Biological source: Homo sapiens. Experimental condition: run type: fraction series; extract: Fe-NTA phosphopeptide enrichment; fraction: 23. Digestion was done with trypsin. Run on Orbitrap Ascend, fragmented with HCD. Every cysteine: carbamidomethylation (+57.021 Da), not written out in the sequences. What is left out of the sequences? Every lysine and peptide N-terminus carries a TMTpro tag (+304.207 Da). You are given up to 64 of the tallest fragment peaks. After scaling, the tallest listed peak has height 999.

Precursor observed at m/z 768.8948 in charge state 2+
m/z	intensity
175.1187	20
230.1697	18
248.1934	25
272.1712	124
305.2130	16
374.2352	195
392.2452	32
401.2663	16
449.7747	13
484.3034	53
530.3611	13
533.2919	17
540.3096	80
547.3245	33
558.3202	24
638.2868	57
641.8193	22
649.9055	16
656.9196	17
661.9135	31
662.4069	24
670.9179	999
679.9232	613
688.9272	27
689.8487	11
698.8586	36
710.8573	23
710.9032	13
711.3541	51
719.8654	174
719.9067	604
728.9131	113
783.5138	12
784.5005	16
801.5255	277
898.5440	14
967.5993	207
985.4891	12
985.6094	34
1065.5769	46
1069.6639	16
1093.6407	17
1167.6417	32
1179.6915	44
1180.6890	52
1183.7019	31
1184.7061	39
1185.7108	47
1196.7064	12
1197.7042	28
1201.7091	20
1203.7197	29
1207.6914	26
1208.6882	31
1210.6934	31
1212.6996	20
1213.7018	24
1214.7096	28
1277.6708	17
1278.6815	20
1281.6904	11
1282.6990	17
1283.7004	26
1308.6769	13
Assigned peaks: [(175.1187, "y1 +R"), (272.1712, "y2 +P"), (801.5255, "y4 +PK"), (401.2663, "y4^2"), (1065.5769, "y6 +PS(+79.97)"), (533.2919, "y6^2"), (783.5138, "y4-H2O"), (784.5005, "y4-NH3"), (967.5993, "y6-H3PO4"), (484.3034, "y6-H3PO4^2"), (638.2868, "b3-H3PO4"), (1167.6417, "b5-H3PO4"), (719.9067, "parent-H3PO4^2"), (305.2130, "whole tag")]
Top hit: S(+79.97)PS(+79.97)PKPR, probability 99%
Mods: phosphorylation on S1 and phosphorylation on S3 | Chemical formula: C49[13C]14H109N13[15N]4O22P2 | Calculated monoisotopic mass: 1535.7759 Da | Precursor error: -0.6 ppm | Share of listed intensity explained: 31% | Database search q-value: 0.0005 | Source protein: Serine/arginine repetitive matrix protein 2 (SRRM2, Q9UQ35) | Position in protein: 1762-1768 | Protein's organism: Homo sapiens | Order taken from the database: P2-S3, P4-K5